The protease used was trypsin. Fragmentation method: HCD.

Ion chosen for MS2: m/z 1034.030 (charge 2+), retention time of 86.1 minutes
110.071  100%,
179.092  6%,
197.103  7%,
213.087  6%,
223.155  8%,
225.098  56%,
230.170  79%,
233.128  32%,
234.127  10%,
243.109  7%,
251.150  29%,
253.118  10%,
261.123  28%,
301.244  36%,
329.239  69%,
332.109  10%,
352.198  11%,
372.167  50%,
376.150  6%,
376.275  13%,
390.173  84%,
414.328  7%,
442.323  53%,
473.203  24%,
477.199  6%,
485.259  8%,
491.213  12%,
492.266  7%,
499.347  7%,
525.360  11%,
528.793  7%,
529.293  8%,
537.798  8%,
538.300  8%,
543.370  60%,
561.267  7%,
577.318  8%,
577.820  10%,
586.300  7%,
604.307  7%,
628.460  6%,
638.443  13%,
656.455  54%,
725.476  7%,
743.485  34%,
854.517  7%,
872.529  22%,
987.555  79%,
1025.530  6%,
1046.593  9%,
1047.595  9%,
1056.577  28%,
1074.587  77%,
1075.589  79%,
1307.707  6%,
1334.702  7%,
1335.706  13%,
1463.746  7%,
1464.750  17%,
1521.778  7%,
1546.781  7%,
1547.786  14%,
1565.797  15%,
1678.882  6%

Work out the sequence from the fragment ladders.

A precursor at m/z 1034.030 with charge 2+ means a neutral mass of 2066.045 Da.

y ladder as read from the C-terminus, with water plus a proton (19.018) as the base:
y2 253.118: +234.100 = a gap that could be A + Y, or F + S, or H + P
y3 390.173: +137.055 = H
y5 604.307: +214.134 = a gap that could be L/I + T
Going from the last y ion to the whole peptide (MH+): 1462.75 = a gap that this step does not resolve

b-ion ladder, read starting at the N-terminus, from a single proton (1.007):
b1 329.239: +328.232 = V with the terminal +229.16
b2 442.323: +113.084 = L/I
b3 543.370: +101.047 = T
b4 656.455: +113.085 = L/I
b5 743.485: +87.030 = S
b6 872.529: +129.044 = E
b7 987.555: +115.026 = D
b8 1074.587: +87.032 = S
b10 1334.702: +260.115 = a gap that could be L/I + M(+15.99), or P + Y
b11 1463.746: +129.044 = E

From these steps alone: [+229.1629]-VLTLSEDS[gap 260.115]E[gap 214.134]H[gap 234.100]. L = Leu or Ile.

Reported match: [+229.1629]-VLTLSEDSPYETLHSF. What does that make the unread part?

260.115: PY, 260.116 by calculation
214.134: TL, 214.132 by calculation
234.100: SF, 234.100 by calculation
The peptide's calculated mass is 2066.041 Da.

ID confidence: very strong
Peaks accounted for: 253.12 y2 +SF | 390.17 y3 +H | 604.31 y5 +TL | 329.24 b1 +[+229.1629]-V | 442.32 b2 +L | 543.37 b3 +T | 656.46 b4 +L | 743.49 b5 +S | 872.53 b6 +E | 987.56 b7 +D | 1074.59 b8 +S | 1334.70 b10 +PY | 1463.75 b11 +E | 372.17 y3-H2O | 586.30 y5-H2O | 525.36 b3-H2O | 638.44 b4-H2O | 725.48 b5-H2O | 854.52 b6-H2O | 1056.58 b8-H2O | 1546.78 b12-H2O | 301.24 a1 | 414.33 a2 | 628.46 a4 | 1046.59 a8 | 197.10 int. HS-CO | 223.16 int. LH-CO | 225.10 int. HS | 233.13 int. PY-CO | 251.15 int. LH | 261.12 int. PY | 332.11 int. SED | 352.20 int. TLH | 477.20 int. SPYE | 491.21 int. PYET | 110.07 immonium H | 230.17 intact tag | 1047.60 a8 13C | 1075.59 b8 13C